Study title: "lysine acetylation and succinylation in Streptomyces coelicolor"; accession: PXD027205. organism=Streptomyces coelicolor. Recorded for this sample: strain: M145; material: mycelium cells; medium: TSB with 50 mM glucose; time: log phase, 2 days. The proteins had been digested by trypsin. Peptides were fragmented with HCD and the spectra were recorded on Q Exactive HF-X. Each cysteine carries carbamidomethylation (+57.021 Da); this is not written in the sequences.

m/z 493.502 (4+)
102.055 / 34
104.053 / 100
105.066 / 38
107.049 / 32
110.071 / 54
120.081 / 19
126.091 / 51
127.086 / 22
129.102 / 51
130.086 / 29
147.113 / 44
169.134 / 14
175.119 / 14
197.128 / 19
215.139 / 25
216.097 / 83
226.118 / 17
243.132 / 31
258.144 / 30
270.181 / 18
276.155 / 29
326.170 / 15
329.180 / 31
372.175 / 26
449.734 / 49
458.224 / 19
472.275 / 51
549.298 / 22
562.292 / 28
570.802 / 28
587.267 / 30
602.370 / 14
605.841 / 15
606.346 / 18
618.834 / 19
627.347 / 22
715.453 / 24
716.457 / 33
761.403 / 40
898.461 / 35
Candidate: SQLEEMLAK[+43.0058]HSTTPVEK
Assignment confidence: 85%
Next best: none
Mods: carbamylation on K9 | Calculated monoisotopic mass: 1969.9779 Da | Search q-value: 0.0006 | From protein: ATP-dependent Clp protease proteolytic subunit 2 (clpP2, Q9ZH58) | Position in protein: 165-181 | Species: Streptomyces coelicolor
Peak labels: 104.053 is immonium M, 216.097 is b2+, 110.071 is immonium H, 472.275 is y4+, 129.102 is y1-H2O+, 449.734 is y8++, 147.113 is y1+, 761.403 is y7+, 898.461 is y8+, 102.055 is immonium E, 329.180 is b3+, 243.132 is int. LE, 587.267 is b5+, 258.144 is y2-H2O+, 130.086 is y1-NH3+, 276.155 is y2+, 570.802 is y10++, 562.292 is y10-NH3++, 372.175 is int. LEE, 215.139 is int. LE-CO, 627.347 is y11++, 197.128 is int. PV, 458.224 is b4+, 618.834 is y11-NH3++, 326.170 is int. PVE, 169.134 is int. PV-CO